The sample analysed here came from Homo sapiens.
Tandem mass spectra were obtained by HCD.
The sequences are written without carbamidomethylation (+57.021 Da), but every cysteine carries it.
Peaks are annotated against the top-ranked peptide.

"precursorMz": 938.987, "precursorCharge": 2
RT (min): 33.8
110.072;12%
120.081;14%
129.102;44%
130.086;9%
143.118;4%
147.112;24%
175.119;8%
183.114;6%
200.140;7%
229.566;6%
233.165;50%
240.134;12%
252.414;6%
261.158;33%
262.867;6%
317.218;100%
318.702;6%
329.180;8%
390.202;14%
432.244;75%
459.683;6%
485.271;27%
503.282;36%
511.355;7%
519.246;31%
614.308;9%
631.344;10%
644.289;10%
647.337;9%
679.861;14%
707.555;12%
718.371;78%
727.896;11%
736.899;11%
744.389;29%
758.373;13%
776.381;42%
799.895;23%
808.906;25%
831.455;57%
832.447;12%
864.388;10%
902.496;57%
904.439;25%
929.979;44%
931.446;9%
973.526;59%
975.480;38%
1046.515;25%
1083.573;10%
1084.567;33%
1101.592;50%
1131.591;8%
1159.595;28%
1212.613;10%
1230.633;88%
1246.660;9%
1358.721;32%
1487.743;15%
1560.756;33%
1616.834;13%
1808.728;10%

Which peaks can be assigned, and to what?
ion	m/z
imm F	120.081
y1-18	129.102
y1-17	130.086
y1	147.112
a2	233.165
b2	261.158
y3	317.218
internal LSQ	329.180
b3	390.202
y4	432.244
y5	503.282
b4	519.246
y6-17	614.308
y6	631.344
b5	647.337
y13^2	679.861
y7	718.371
y14^2	744.389
b6-18	758.373
b6	776.381
y15-18^2	799.895
y15^2	808.906
y8	831.455
y9	902.496
b7	904.439
precursor-18^2	929.979
y10	973.526
b8	975.480
b9	1046.515
y11-18	1083.573
y11-17	1084.567
y11	1101.592
b10	1159.595
y12-18	1212.613
y12	1230.633
y13	1358.721
b14	1560.756
y15	1616.834

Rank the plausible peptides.
FLEEKEQAALSQAN(deam)GIK
How sure: very high

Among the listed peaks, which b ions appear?
b2, b3, b4, b5, b6, b7, b8, b9, b10 and b14.

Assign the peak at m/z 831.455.
m/z: 831.455 | Ion: y8 | Description: the last 8 residues (LSQANGIK), charge 1+

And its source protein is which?
Tripartite motif-containing protein 16-like protein (TRIM16L, Q309B1), residues 20 to 36; it is shared, with other genes numbering 1.